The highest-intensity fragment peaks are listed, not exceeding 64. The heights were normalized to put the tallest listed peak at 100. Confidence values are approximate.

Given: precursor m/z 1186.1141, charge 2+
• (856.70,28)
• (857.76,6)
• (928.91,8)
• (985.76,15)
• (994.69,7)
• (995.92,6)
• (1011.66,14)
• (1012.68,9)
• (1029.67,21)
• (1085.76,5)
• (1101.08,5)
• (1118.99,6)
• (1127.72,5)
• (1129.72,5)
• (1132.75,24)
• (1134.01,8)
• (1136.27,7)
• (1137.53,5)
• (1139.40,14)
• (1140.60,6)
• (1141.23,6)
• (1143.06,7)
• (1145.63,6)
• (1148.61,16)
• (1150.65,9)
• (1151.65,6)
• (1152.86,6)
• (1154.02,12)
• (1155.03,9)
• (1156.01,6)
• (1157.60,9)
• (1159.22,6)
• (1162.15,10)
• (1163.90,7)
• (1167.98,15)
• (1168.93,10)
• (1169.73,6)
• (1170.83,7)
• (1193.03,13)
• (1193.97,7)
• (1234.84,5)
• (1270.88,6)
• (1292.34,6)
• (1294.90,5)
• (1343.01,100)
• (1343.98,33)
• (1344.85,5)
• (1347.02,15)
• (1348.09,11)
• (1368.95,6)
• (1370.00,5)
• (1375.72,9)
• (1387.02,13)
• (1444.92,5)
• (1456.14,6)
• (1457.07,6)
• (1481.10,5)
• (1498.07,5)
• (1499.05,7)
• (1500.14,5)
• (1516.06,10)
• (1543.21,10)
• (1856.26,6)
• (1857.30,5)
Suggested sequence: IAQWNSESLPIFEPGLDEVVK
Probability: 0.90
Modified residues: none
Elemental formula: C109H167N25O34
Calculated monoisotopic mass: 2370.2107 Da
Error: +1.2 ppm
Backbone bonds with an ion: 6 of 20
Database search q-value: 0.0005
Taxon: Selaginella moellendorffii
Precursor neutral mass: 2370.214 Da
Peaks accounted for: y(8) (856.70) | y(9) (985.76) | y(10) (1132.75) | y(12) (1343.01) | y(13) (1456.14) | y(14) (1543.21) | b(9) (1029.67) | b(12) (1387.02) | b(13) (1516.06) | y(17)-NH3 (1856.26) | b(9)-H2O (1011.66) | b(12)-H2O (1368.95) | b(13)-H2O (1498.07) | b(13)-NH3 (1499.05) | y(8) M+1 (857.76) | y(12) M+1 (1343.98) | y(13) M+1 (1457.07) | b(13)-NH3 M+1 (1500.14) | y(17)-NH3 M+1 (1857.30)

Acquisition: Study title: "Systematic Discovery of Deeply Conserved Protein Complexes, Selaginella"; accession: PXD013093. The biological source of the sample is Selaginella moellendorffii. Conditions of this sample: run type: fraction series; material: green tissue; extract: native protein extract, size exclusion chromatography; fraction: SEC fraction 20. Digest: trypsin. The experiment used Orbitrap Fusion Lumos as its mass spectrometer. The fragment scans are low resolution (about ±0.5 m/z).